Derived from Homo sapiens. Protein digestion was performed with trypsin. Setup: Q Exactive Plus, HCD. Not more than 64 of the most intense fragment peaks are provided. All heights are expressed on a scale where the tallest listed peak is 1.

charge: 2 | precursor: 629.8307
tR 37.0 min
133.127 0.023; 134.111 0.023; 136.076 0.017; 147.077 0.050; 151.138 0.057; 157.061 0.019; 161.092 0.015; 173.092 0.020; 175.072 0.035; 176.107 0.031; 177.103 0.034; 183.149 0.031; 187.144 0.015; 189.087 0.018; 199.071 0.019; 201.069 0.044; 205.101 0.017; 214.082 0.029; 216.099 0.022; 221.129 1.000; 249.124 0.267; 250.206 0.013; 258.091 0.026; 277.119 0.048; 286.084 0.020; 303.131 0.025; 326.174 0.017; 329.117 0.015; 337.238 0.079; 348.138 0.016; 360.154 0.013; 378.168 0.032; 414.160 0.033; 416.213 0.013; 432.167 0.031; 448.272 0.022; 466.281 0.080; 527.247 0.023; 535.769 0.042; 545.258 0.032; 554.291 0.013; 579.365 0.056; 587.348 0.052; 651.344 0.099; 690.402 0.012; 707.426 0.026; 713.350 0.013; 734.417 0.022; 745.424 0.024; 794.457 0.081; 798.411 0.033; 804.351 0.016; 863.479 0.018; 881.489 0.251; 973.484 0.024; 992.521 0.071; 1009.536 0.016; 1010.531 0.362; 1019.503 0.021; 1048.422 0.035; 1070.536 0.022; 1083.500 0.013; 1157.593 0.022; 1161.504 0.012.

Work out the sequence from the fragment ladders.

The precursor at m/z 629.8307 with charge 2+ has a neutral mass of 1257.647 Da.

We read the y series from the C-terminus, starting from water plus a proton (19.018):
y1 151.138: +132.120 = K(+4.03)
y2 250.206: +99.068 = V
y3 337.238: +87.032 = S
y4 466.281: +129.043 = E
y5 579.365: +113.084 = L/I
y6 707.426: +128.061 = Q
y7 794.457: +87.031 = S
y8 881.489: +87.032 = S
y9 1010.531: +129.042 = E
y10 1157.593: +147.062 = F
Gap from the last y ion to MH+: 101.06 = T

b ions, from the N-terminus, starting at a proton (1.007):
b2 249.124: +248.117 = a gap that could be F + T
b3 378.168: +129.044 = E

TFESSQIESVK[+4.0251] matches; calculated mass 1257.639 Da. Note that the steps do not separate L from I.

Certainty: 0.99
Fragment assignments: 133.127 y1-H2O, 134.111 y1-NH3, 147.077 int. SS-CO, 151.138 y1, 157.061 int. SS-H2O, 175.072 int. SS, 216.099 int. SQ, 221.129 a2, 249.124 b2, 250.206 y2, 277.119 int. FE, 303.131 int. SSQ, 337.238 y3, 360.154 b3-H2O, 378.168 b3, 416.213 int. SSQI, 448.272 y4-H2O, 466.281 y4, 579.365 y5, 690.402 y6-NH3, 707.426 y6, 794.457 y7, 863.479 y8-H2O, 881.489 y8, 992.521 y9-H2O, 1010.531 y9, 1157.593 y10